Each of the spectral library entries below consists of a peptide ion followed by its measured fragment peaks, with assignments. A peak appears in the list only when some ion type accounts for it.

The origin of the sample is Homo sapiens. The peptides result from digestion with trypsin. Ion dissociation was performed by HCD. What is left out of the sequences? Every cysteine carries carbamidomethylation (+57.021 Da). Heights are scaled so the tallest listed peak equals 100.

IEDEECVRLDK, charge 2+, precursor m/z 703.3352
102.055 → 19 = immonium E
129.103 → 34 = y1-H2O
130.086 → 32 = y1-NH3
147.113 → 47 = y1
215.139 → 100 = a2
217.081 → 11 = int ED-CO
227.065 → 7 = int ED-H2O
243.134 → 53 = b2
245.075 → 15 = int ED
262.141 → 16 = y2
358.163 → 22 = b3
374.117 → 9 = int EDE
375.222 → 7 = y3
531.327 → 27 = y4
630.397 → 13 = y5
790.426 → 36 = y6
901.447 → 7 = y7-H2O
919.469 → 35 = y7
1031.448 → 7 = b8
1048.511 → 29 = y8
1163.538 → 78 = y9
1259.553 → 11 = b10
1292.578 → 23 = y10
P(correct): 99%

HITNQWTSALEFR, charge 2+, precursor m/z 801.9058
110.072 → 30 = immonium H
175.119 → 6 = y1
223.155 → 83 = a2
251.150 → 100 = b2
305.161 → 1 = y2-NH3
322.187 → 33 = y2
352.197 → 7 = b3
451.229 → 8 = y3
466.242 → 6 = b4
564.315 → 6 = y4
577.277 → 4 = b5-NH3
594.301 → 14 = b5
635.351 → 5 = y5
722.383 → 11 = y6
780.377 → 7 = b6
792.902 → 9 = p-H2O++
793.396 → 16 = p-NH3++
823.431 → 22 = y7
863.417 → 2 = b7-H2O
881.434 → 3 = b7
1009.509 → 20 = y8
1039.494 → 3 = b9
1137.563 → 7 = y9
1152.582 → 3 = b10
1251.614 → 11 = y10
1263.622 → 1 = b11-H2O
1281.622 → 7 = b11
1334.660 → 5 = y11-H2O
1335.658 → 6 = y11-H2O M+1
1352.660 → 85 = y11
1428.698 → 1 = b12
1465.741 → 6 = y12
P(correct): 99%